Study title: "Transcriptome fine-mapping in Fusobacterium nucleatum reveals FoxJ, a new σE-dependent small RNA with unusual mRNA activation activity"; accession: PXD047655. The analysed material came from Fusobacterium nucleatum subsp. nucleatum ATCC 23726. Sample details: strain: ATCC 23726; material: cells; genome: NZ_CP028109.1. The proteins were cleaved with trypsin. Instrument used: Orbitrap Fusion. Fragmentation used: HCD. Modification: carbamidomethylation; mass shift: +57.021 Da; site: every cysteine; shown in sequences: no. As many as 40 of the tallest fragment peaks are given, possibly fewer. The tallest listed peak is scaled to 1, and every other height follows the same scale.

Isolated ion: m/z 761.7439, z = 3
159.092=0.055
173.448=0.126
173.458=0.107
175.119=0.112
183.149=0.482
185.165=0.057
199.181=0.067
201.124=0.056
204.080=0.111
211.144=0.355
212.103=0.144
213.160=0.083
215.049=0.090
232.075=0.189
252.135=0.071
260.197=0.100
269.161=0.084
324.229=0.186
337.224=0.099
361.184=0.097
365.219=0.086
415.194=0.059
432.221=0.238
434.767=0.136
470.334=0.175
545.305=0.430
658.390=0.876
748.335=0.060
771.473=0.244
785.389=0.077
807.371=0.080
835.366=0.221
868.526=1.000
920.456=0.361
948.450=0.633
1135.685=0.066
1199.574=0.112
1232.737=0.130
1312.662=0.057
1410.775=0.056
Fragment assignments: b2 232.075; y4 470.334; a2 204.080; y2 260.197; y13 1410.775; immonium W 159.092
Suggested sequence: ACATTGVIVSAHTSLGTWPILK, 0.60
Observed mass: 2282.210 Da